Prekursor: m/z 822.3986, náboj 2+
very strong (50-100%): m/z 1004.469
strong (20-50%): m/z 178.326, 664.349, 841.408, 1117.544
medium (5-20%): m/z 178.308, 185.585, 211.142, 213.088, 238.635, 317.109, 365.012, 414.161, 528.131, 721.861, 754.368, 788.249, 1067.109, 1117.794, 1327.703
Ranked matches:
1. SNDPLIYSGHAGWAR (almost certain, 99%)
Modified residues: none
Chemical formula: C73H106N22O22
Precursor error: -1.6 ppm
Cleavages seen: 7 of 14
Fragment annotation: {"internal-PL": 211.14, "internal-DP": 213.09, "b3": 317.11, "b4": 414.16, "y12²⁺": 664.35, "y13²⁺": 721.86, "y7": 754.37, "y8": 841.41, "y9": 1004.47, "y10": 1117.54, "y12": 1327.70}

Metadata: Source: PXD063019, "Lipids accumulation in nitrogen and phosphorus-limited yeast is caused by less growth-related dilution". Species in the dataset: Yarrowia lipolytica and Rhodotorula toruloides. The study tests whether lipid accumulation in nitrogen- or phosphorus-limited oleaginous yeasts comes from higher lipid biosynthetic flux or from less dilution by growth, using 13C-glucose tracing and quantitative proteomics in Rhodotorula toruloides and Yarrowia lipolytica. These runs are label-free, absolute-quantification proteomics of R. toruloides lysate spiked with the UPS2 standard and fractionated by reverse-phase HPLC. Sample conditions: strain: IFO0880; material: cells; method: label-free data-dependent acquisition, Orbitrap Fusion Lumos. For digestion, trypsin was used. Fragment ions were generated by HCD.